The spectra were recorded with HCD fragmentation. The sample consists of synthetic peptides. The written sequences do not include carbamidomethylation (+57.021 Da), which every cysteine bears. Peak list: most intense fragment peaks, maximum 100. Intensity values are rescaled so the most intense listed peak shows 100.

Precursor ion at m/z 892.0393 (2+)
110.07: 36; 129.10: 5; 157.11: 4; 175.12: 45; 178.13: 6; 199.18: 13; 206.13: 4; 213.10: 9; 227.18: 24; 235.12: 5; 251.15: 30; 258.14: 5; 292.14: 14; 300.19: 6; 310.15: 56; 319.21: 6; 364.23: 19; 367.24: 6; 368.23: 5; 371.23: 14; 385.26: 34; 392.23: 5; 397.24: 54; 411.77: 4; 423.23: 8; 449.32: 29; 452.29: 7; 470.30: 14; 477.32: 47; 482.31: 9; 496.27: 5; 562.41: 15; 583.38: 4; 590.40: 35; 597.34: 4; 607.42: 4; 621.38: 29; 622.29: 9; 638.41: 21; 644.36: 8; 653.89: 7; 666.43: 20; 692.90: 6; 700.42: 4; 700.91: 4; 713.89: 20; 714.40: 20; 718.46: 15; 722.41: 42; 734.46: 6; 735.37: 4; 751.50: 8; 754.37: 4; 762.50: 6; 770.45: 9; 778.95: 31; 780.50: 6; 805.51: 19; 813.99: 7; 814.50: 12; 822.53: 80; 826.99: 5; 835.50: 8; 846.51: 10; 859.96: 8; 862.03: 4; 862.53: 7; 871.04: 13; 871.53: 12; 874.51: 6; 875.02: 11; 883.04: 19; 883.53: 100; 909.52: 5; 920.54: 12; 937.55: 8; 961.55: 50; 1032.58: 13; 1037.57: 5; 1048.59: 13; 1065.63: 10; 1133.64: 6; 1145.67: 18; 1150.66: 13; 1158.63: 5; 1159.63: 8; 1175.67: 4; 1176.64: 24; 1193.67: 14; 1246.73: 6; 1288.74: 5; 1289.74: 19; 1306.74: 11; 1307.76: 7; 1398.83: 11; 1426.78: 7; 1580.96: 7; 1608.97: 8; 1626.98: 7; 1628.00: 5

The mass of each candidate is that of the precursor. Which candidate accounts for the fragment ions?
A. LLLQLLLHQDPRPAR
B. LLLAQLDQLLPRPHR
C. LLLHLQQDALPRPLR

Candidate C. b and y ion matches: 6 for A, 6 for B and 25 for C.

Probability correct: 99%
Annotation:
  110.07 Imm-H
  157.11 y1-H2O
  175.12 y1
  199.18 a2
  227.18 b2
  251.15 LH internal
  364.23 LLH internal
  368.23 y3-NH3
  385.26 y3
  411.77 y7^2
  449.32 a4
  477.32 b4
  562.41 a5
  590.40 b5
  597.34 y10^2
  621.38 y5-NH3
  638.41 y5
  653.89 y11^2
  713.89 y12-NH3^2
  718.46 b6
  722.41 y12^2
  734.46 y6-NH3
  751.50 y6
  770.45 y13-NH3^2
  778.95 y13^2
  805.51 y7-NH3
  822.53 y7
  826.99 y14-NH3^2
  835.50 y14^2
  846.51 b7
  883.04 precursor-H2O^2
  883.53 precursor-NH3^2
  920.54 y8-NH3
  937.55 y8
  961.55 b8
  1032.58 b9
  1048.59 y9-NH3
  1065.63 y9
  1145.67 b10
  1175.67 y10-H2O
  1176.64 y10-NH3
  1193.67 y10
  1288.74 y11-H2O
  1289.74 y11-NH3
  1306.74 y11
  1398.83 b12
  1426.78 y12-NH3
  1580.96 a14
  1608.97 b14